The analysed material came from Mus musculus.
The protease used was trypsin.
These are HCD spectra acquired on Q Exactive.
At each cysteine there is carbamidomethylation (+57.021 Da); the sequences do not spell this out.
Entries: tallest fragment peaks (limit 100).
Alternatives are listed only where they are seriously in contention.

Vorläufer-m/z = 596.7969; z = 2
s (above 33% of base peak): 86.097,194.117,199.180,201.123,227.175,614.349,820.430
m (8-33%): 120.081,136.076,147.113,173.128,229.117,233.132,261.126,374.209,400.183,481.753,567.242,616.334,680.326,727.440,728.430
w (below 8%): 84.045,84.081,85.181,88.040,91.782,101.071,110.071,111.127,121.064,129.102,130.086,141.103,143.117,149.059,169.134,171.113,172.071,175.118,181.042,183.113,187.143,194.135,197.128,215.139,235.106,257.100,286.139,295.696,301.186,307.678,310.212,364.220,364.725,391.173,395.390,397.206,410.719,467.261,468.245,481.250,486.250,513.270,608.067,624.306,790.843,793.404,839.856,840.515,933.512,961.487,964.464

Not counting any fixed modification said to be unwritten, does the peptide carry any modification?
Yes. What should be reported: oxidation on M10.

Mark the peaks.
147.113,y1
567.242,y5
680.326,y6
793.404,y7
397.206,y7^2
964.464,y9
229.117,b2
286.139,b3
400.183,b4
513.270,b5
129.102,y1-H2O
130.086,y1-NH3
301.186,y3-CH4SO
88.040,a1
201.123,a2
84.081,imm K-NH3
86.097,imm L/I

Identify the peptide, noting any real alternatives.
DIGNIISDAM[+15.9949]K
Posterior probability: 0.99

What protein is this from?
60 kDa heat shock protein, mitochondrial (Hspd1, P63038), residues 181 to 191.

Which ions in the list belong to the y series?
y1, y5, y6, y7 and y9.

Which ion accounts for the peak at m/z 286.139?
m/z 286.139 is b3: the first 3 residues (DIG), charge 1+.